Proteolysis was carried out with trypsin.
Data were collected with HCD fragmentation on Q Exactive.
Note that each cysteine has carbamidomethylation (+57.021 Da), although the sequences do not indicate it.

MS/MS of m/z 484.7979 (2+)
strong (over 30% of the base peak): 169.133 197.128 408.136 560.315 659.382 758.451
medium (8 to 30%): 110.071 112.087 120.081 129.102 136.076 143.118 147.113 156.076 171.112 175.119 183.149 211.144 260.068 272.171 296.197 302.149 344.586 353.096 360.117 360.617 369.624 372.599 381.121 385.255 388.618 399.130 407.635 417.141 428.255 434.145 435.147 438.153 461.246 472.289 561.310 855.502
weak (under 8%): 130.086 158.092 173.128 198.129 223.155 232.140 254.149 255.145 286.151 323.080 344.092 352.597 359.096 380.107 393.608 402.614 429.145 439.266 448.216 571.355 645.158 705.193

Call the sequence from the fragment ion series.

The precursor's neutral mass is 967.581 Da, given m/z 484.7979 and charge 2+.

From a start of water plus a proton (19.018), the y ions read from the C-terminal end:
y1 175.119: +156.101 = R
y 461.246: +286.127 = residues left unassigned
y 560.315: +99.069 = V
y 659.382: +99.067 = V
y 758.451: +99.069 = V
y 855.502: +97.051 = P
Beyond the last y ion, up to the whole peptide (MH+): 113.09 = L/I

That gives LPVVV[286.127 Da]R; these steps do not settle the rest. Each L may be isoleucine.

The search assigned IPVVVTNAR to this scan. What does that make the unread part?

The gap of 286.127 is TNA, calculated 286.128.
Calculated mass 967.581 Da; observed 967.581 Da.

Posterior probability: 99%
Marked peaks:
m/z 112.087: imm. R-NH3
m/z 158.092: y1-NH3
m/z 175.119: y1
m/z 183.149: a2
m/z 211.144: b2
m/z 296.197: int PVV
m/z 428.255: y8^2+
m/z 461.246: y4
m/z 560.315: y5
m/z 659.382: y6
m/z 758.451: y7
m/z 855.502: y8